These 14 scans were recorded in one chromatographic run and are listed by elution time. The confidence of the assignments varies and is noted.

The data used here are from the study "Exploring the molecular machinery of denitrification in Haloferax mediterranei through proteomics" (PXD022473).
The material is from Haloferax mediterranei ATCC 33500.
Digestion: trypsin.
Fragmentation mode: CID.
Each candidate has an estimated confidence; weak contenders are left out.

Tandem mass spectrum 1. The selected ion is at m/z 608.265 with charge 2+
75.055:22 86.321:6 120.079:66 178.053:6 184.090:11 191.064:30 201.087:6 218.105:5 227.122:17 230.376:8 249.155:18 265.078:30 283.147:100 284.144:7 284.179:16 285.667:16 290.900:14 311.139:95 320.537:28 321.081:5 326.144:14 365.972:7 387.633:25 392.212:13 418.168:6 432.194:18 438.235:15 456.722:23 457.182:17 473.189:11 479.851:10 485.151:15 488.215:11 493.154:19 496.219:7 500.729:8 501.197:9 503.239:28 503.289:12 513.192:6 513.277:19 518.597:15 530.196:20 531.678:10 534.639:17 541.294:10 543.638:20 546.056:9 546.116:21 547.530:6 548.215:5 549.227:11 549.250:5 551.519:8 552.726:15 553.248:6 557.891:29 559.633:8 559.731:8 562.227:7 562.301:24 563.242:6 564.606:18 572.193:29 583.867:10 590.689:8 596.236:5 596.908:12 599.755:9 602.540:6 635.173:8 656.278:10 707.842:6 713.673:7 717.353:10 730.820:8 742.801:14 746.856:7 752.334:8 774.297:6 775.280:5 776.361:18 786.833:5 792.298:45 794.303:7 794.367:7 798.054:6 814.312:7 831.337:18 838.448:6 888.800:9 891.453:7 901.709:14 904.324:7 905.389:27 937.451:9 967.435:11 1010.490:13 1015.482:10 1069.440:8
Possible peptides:
1) FYIEDKNDDG (prob. 0.40)
2) another sequence or form (prob. 0.60)
Neutral mass: 1214.515 Da
Assignments: 120.079 F immonium; 191.064 y2; 283.147 a2; 311.139 b2; 562.227 b9-NH3(2+); 599.755 prec-NH3(2+); 774.297 y7-H2O; 775.280 y7-NH3; 792.298 y7; 905.389 y8

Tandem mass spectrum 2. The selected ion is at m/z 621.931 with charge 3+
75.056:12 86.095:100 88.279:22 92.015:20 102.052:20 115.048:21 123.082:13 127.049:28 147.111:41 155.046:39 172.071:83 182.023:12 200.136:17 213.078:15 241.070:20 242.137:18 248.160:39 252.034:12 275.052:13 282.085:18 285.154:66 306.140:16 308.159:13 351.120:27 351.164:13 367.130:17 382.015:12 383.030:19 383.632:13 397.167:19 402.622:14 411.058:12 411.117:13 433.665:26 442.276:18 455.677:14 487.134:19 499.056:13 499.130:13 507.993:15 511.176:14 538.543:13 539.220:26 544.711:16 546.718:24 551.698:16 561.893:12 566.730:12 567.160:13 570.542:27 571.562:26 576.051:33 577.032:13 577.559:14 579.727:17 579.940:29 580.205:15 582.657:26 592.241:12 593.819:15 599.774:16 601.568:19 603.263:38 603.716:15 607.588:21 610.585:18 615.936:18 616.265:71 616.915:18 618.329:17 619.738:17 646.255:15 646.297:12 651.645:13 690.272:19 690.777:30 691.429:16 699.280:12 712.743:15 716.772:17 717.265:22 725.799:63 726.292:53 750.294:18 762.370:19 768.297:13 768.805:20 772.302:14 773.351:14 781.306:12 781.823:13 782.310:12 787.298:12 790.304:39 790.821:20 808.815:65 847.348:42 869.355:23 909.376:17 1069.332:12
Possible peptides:
1) GNLEAGETYEHTFETK and a calcium ion in place of two protons (+37.947 Da), position not fixed by the fragments (prob. 0.90)
Neutral mass: 1862.771 Da
Assignments: 86.095 L/I immonium; 147.111 y1; 155.046 b2-NH3; 172.071 b2; 248.160 y2; 285.154 b3; 397.167 b4-NH3; 546.718 y8(2+); 615.936 prec-H2O(3+); 616.265 prec-NH3(3+); 690.272 y11(2+); 690.777 y11(2+)+i; 716.772 y12-H2O(2+); 717.265 y12-NH3(2+); 725.799 y12(2+); 762.370 y6; 781.306 y13-H2O(2+); 790.304 y13(2+); 808.815 b14(2+)

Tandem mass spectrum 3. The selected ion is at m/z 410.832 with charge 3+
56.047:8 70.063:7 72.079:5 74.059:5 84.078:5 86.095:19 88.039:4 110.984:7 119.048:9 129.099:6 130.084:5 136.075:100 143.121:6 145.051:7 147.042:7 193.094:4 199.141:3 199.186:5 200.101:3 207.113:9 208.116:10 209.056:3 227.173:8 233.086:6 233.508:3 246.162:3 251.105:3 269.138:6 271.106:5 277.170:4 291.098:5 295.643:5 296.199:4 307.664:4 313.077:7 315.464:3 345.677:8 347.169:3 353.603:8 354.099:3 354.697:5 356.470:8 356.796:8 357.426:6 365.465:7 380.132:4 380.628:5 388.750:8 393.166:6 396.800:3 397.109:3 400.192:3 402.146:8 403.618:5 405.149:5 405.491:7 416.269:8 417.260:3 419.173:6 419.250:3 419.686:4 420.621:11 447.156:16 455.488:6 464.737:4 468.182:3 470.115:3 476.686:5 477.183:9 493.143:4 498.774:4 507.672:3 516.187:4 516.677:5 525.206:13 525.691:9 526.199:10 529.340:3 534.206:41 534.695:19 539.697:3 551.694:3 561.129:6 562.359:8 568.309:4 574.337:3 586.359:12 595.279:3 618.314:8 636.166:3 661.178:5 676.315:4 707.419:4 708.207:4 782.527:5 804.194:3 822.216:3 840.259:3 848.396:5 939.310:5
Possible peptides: none found
Neutral mass: 1229.474 Da

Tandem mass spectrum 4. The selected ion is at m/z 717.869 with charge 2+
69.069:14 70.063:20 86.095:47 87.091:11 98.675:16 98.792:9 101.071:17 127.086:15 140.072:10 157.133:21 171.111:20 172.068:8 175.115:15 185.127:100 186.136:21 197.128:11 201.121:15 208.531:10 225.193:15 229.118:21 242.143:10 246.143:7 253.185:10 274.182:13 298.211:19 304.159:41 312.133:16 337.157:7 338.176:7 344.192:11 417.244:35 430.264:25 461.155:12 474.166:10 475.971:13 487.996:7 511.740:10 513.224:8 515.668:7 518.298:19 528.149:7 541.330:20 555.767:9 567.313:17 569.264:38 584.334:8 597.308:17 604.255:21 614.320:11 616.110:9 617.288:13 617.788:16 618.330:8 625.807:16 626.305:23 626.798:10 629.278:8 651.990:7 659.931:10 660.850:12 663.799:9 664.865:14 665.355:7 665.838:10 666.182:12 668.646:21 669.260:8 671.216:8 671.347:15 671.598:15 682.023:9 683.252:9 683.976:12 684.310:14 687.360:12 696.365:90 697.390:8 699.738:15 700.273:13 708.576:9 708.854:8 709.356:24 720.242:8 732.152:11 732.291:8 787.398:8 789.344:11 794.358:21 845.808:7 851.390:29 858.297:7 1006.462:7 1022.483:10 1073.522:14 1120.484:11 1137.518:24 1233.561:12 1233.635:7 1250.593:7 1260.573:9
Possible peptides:
1) AIIDK(carb)GM(ox)ETLER (prob. 0.90)
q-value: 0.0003; Neutral mass: 1433.723 Da
Assignments: 86.095 L/I immonium; 157.133 a2; 175.115 y1; 185.127 b2; 298.211 b3; 304.159 y2; 417.244 y3; 511.740 y8(2+); 518.298 y4; 567.313 b5-NH3; 569.264 y9(2+); 584.334 b5; 617.288 y10-NH3(2+); 617.788 y10-NH3(2+)+i; 625.807 y10(2+); 626.305 y10(2+)+i; 708.854 prec-H2O(2+); 709.356 prec-NH3(2+); 794.358 y6; 851.390 y7; 1022.483 y8; 1073.522 y9-CH4SO; 1120.484 y9-NH3; 1137.518 y9; 1233.561 y10-NH3; 1250.593 y10

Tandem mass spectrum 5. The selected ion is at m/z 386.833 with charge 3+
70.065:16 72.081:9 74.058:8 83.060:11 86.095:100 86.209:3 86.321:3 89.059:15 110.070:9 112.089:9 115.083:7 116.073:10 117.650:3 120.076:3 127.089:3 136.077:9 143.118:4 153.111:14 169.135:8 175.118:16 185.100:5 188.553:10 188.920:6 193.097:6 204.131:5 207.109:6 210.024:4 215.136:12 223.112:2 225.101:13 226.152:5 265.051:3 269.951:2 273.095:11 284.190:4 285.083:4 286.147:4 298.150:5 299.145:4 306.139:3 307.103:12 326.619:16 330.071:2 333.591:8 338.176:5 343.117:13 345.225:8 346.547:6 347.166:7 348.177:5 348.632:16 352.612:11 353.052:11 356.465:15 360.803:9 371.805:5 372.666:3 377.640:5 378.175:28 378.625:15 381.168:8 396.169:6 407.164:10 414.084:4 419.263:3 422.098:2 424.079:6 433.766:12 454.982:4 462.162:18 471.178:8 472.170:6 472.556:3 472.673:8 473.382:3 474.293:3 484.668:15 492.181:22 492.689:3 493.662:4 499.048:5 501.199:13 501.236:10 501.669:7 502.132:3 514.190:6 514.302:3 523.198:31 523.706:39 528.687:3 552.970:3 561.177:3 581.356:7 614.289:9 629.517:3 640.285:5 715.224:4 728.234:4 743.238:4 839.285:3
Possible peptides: unassigned
Neutral mass: 1157.477 Da

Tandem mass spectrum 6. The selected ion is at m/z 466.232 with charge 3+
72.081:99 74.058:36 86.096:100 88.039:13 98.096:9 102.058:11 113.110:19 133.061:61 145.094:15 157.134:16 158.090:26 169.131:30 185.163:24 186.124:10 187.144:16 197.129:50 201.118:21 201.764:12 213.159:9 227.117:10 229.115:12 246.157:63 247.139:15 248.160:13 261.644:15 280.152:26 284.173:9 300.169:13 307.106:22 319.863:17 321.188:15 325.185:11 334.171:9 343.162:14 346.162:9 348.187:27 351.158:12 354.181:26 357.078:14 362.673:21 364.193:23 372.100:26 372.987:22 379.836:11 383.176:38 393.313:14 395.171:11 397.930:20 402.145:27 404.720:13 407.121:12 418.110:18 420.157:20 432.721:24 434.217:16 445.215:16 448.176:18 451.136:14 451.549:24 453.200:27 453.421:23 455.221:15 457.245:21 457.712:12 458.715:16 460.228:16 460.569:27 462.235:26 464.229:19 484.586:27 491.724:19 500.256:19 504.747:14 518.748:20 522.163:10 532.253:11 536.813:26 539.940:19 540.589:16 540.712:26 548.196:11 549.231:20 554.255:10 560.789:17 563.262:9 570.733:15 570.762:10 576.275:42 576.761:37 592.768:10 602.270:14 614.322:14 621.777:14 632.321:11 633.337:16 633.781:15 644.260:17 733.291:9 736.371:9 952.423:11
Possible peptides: unassigned
Neutral mass: 1395.674 Da

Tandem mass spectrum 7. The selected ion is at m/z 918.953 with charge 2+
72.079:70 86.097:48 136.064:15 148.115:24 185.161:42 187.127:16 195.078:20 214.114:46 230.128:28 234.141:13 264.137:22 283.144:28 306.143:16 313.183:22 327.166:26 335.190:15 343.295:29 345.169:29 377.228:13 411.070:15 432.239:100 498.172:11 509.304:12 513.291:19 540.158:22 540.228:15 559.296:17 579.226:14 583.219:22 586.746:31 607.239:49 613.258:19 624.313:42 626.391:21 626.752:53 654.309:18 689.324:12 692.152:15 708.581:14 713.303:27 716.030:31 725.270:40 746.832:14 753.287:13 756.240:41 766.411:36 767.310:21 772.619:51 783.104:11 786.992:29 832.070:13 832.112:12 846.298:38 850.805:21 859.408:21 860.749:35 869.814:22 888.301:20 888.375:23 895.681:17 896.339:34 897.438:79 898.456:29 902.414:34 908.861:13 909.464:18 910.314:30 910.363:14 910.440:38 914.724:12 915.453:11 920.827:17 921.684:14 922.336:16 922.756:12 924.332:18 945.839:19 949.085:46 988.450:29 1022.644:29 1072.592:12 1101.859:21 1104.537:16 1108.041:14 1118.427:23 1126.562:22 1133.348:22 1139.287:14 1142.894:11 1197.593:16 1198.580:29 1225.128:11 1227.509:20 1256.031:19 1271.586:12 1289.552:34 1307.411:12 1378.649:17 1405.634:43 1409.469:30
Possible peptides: not identified
Neutral mass: 1835.891 Da

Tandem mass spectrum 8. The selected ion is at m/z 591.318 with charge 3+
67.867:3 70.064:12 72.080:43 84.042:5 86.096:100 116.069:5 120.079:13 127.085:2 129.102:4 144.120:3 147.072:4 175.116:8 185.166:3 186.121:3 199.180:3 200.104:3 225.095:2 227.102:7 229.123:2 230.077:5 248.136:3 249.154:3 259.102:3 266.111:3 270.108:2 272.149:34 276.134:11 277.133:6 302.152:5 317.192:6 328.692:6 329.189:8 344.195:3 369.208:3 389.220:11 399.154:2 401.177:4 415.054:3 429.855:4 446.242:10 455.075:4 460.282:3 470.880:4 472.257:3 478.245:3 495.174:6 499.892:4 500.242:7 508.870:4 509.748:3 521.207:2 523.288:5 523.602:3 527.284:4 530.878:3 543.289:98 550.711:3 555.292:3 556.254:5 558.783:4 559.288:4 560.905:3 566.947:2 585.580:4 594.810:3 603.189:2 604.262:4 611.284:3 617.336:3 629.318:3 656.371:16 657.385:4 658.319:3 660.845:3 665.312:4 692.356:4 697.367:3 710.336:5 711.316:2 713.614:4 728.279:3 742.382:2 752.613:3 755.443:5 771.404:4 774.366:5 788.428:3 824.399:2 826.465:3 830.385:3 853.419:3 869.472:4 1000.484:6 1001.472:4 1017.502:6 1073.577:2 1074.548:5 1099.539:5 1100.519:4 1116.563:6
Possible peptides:
1) FQLVEK(carb)DGGVIPEAAR (prob. 0.85)
2) another sequence or form (prob. 0.15)
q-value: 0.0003; Neutral mass: 1770.932 Da
Assignments: 70.064 P immonium; 72.080 V immonium; 86.096 L/I immonium; 120.079 F immonium; 175.116 y1; 227.102 internal PE; 230.077 internal DGG; 248.136 a2; 272.149 y5(2+); 276.134 b2; 317.192 y3; 328.692 y6(2+); 389.220 b3; 401.177 internal K(carb)DGG; 446.242 y4; 500.242 b9-H2O(2+); 543.289 y5; 558.783 b10(2+); 559.288 b10(2+)+i; 617.336 b5; 656.371 y6; 692.356 y13(2+); 755.443 y7; 771.404 b6-NH3; 788.428 b6; 869.472 y9; 1000.484 b9-NH3; 1017.502 b9; 1099.539 b10-NH3; 1116.563 b10

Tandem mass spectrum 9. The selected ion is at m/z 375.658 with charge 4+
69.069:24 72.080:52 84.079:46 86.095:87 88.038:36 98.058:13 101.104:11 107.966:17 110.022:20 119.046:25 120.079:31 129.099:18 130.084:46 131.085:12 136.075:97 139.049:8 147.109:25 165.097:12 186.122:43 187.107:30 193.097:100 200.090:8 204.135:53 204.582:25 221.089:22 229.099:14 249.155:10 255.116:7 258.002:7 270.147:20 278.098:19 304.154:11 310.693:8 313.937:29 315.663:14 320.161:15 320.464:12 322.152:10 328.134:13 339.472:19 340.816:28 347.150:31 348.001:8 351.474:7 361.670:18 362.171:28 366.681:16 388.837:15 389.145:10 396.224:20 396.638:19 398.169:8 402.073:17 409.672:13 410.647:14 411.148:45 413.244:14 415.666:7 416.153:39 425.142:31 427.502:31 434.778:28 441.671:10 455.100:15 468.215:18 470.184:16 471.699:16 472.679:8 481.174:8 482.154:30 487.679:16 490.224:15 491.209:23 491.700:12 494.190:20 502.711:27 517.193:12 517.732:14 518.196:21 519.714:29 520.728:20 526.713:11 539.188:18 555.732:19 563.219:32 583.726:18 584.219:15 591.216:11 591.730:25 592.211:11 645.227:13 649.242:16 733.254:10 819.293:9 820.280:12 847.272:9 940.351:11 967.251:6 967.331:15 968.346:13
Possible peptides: no reliable match
Neutral mass: 1498.603 Da

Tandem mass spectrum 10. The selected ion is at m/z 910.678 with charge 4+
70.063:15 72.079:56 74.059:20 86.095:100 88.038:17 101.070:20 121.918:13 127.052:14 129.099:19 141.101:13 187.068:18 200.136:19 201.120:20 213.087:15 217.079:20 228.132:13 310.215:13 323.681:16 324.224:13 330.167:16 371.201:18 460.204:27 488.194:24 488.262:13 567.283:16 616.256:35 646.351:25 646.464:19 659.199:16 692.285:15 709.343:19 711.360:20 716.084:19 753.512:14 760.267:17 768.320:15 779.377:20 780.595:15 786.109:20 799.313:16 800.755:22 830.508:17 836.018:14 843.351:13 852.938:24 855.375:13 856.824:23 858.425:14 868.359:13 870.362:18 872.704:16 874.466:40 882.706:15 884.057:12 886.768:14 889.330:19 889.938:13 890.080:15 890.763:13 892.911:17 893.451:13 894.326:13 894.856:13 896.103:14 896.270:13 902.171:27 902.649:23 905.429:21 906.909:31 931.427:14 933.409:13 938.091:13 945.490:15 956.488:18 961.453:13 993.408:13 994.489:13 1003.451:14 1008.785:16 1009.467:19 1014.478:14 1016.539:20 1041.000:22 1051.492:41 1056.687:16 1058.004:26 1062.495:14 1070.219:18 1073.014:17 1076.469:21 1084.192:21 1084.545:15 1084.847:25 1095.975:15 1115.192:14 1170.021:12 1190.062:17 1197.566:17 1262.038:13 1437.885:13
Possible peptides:
1) GDTDVQVDGEEVTLTGPDKEDVGQTAADIEQLTR and a potassium ion in place of a proton (+37.956 Da), position not fixed by the fragments (prob. 0.40)
2) another sequence or form (prob. 0.60)
Neutral mass: 3638.683 Da
Assignments: 70.063 P immonium; 72.079 V immonium; 74.059 T immonium; 86.095 L/I immonium; 88.038 D immonium; 101.070 Q immonium; 323.681 y5(2+); 330.167 internal EVT; 460.204 a5; 488.194 b5; 616.256 b6; 646.351 y5; 870.362 b9-NH3; 874.466 y7; 945.490 y8; 1003.451 y18-H2O(2+); 1016.539 y9; 1041.000 y19(2+); 1051.492 y29(3+); 1190.062 y22-NH3(2+); 1262.038 b24(2+)

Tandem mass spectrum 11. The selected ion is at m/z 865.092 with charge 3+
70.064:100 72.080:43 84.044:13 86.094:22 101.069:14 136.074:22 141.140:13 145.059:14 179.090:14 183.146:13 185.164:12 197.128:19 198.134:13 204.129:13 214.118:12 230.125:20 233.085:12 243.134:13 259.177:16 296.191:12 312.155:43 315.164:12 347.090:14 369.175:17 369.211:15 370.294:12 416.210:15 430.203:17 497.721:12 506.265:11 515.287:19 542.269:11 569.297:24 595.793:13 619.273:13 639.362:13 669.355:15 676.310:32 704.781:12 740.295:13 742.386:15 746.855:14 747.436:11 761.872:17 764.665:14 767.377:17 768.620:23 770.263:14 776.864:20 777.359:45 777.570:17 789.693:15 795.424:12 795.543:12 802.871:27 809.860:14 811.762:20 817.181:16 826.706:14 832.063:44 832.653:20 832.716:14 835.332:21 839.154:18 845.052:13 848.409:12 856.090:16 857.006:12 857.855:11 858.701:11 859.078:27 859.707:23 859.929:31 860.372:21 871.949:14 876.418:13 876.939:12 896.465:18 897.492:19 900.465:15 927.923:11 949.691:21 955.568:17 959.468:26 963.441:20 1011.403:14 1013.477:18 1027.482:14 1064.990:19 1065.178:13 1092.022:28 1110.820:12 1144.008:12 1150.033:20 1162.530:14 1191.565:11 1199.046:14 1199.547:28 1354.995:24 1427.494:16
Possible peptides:
1) VPVDGTVAEGTAAVDEALVTGESMPR with a sodium ion in place of a proton (+21.982 Da); the site is not settled (prob. 0.40)
2) another sequence or form (prob. 0.60)
Neutral mass: 2592.254 Da
Assignments: 70.064 P immonium; 72.080 V immonium; 84.044 E-H2O immonium; 86.094 L/I immonium; 197.128 b2; 296.191 b3; 312.155 internal PVD; 369.175 internal PVDG; 430.203 y8-NH3(2+); 569.297 b6; 676.310 y6; 777.359 y7; 832.063 y25(3+); 859.078 prec-H2O(3+); 876.418 y8; 927.923 y18(2+); 963.441 y19(2+); 1092.022 y22(2+); 1199.046 y24(2+); 1199.547 y24(2+)+i

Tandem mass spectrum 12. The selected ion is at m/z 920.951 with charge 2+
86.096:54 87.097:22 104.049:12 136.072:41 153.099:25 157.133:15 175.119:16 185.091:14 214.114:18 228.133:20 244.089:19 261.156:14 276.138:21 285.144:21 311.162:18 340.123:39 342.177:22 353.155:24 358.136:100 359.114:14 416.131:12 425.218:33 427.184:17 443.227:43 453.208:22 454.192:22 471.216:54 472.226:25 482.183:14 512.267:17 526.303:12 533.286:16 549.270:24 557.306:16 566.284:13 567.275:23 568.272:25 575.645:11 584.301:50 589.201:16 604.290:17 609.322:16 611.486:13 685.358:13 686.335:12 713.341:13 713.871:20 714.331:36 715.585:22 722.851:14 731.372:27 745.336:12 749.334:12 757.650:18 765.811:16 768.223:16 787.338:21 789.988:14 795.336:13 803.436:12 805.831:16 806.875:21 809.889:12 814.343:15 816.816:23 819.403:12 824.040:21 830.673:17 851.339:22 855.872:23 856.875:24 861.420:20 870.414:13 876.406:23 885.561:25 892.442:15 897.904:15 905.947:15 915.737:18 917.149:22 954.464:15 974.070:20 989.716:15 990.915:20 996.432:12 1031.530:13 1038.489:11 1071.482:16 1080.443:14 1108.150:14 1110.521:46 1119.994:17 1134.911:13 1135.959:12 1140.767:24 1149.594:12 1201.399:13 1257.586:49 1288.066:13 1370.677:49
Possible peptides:
1) ENNILFPTVVSTLDADA + a sodium ion in place of a proton (+21.982 Da) (site open) (prob. 0.40)
2) another sequence or form (prob. 0.60)
Neutral mass: 1839.887 Da
Assignments: 86.096 L/I immonium; 244.089 b2; 340.123 b3-H2O; 342.177 internal NNI; 358.136 b3; 453.208 b4-H2O; 454.192 b4-NH3; 471.216 b4; 566.284 b5-H2O; 567.275 b5-NH3; 584.301 b5; 714.331 b6-NH3; 731.372 b6; 795.336 y8-H2O; 1110.521 y11; 1257.586 y12; 1370.677 y13

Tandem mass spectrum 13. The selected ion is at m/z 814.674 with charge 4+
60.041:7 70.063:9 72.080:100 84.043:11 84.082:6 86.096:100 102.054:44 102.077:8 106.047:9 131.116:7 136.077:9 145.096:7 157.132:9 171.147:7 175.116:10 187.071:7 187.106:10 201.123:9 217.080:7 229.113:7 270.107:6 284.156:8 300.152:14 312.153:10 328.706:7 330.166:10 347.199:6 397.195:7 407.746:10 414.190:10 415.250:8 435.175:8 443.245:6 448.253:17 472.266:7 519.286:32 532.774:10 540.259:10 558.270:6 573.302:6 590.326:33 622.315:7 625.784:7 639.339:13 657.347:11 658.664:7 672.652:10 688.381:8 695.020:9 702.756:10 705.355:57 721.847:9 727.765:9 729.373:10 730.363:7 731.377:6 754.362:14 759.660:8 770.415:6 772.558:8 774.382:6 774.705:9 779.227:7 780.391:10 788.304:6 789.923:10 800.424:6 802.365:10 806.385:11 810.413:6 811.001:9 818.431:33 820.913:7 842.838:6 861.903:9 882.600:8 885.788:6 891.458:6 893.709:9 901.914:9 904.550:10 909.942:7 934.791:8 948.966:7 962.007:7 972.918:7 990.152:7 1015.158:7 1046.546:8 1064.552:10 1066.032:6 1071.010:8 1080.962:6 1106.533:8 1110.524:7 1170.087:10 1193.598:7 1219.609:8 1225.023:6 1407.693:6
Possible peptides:
1) ESLLDVIQTETGK(carb)ARPDALEEVLDAATTAR (prob. 0.80)
2) another sequence or form (prob. 0.20)
Neutral mass: 3254.667 Da
Assignments: 70.063 P immonium; 72.080 V immonium; 84.043 E-H2O immonium; 86.096 L/I immonium; 102.054 a1; 175.116 y1; 187.071 internal DA; 201.123 internal SL; 217.080 b2; 300.152 internal DAL; 312.153 b3-H2O; 330.166 b3; 347.199 y3; 415.250 a4; 443.245 b4; 448.253 y4; 519.286 y5; 540.259 b5-H2O; 558.270 b5; 573.302 y6-NH3; 590.326 y6; 639.339 b6-H2O; 657.347 b6; 705.355 y7; 729.373 b13(2+); 770.415 b7; 780.391 b21(3+); 800.424 y8-H2O; 810.413 prec-NH3(4+); 818.431 y8; 891.458 b16(2+); 948.966 b17(2+); 1046.546 y10; 1064.552 y20(2+); 1170.087 b21(2+); 1219.609 b22(2+)

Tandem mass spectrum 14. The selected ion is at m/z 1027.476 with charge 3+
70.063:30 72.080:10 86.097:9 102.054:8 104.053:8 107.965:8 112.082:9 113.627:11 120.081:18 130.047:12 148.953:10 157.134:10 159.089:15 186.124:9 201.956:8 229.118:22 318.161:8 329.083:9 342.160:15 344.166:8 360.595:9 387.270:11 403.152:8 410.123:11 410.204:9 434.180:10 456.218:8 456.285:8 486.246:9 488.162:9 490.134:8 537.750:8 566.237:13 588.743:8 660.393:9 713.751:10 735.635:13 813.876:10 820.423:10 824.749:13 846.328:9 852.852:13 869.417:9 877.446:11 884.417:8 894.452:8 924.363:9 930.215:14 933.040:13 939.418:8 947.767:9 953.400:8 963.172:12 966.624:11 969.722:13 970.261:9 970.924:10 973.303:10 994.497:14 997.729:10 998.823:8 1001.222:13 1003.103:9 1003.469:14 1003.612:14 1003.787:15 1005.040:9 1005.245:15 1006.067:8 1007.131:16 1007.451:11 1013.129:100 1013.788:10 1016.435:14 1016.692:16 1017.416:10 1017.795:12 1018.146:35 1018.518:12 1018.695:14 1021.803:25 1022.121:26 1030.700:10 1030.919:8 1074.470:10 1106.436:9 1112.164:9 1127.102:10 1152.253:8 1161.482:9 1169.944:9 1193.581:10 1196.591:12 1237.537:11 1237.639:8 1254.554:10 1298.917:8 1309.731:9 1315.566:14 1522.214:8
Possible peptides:
1) GIETWDAWVGDYMTSLDMMGC(cam)SVSVLR via the M+1 peak (prob. 0.60)
2) another sequence or form (prob. 0.40)
Neutral mass: 3079.406 Da (M+1 peak)
Assignments: 72.080 V immonium; 86.097 L/I immonium; 102.054 E immonium; 104.053 M immonium; 159.089 W immonium; 387.270 y3; 456.285 y4-H2O; 660.393 y6; 820.423 y7; 877.446 y8; 1237.537 y11-NH3; 1254.554 y11